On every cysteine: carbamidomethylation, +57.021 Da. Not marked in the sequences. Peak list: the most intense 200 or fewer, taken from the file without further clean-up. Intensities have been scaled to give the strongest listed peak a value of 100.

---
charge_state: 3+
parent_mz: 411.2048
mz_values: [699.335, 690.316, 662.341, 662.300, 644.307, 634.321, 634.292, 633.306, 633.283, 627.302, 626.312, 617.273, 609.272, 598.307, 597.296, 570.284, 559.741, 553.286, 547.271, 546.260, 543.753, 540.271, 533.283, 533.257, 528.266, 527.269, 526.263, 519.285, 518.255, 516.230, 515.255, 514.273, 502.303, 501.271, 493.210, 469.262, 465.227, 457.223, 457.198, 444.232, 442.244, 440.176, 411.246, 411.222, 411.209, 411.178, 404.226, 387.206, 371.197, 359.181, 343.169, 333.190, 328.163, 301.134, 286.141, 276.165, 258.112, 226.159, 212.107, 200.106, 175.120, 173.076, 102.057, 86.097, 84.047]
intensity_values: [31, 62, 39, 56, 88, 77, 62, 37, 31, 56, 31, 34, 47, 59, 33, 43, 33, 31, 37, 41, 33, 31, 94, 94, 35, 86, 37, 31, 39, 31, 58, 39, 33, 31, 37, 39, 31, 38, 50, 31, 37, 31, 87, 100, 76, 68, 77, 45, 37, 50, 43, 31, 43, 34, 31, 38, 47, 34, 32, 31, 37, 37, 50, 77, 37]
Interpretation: AQQELEEQTR (prob. 99%)
Molecular formula: C49H82N16O21 | Theoretical neutral mass: 1230.5840 Da | Error: +6.9 ppm | Explained intensity: 23% | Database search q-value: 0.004 | From protein: Moesin (MSN, P26038) | Residues: 361-370 | Taxon: Homo sapiens | Precursor neutral mass: 1230.593 Da
Assignments:
ion	m/z
y5-H2O	644.307
y3	404.226
imm. L/I	86.097
y4-H2O	515.255
y5	662.300
b4	457.198
y3-NH3	387.206
b5	570.284
b3	328.163
y2	276.165
y1	175.120
b6	699.335
b2	200.106
b4-NH3	440.176

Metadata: The sample originates from Homo sapiens. The digesting enzyme was trypsin. Instrument used: TripleTOF 5600.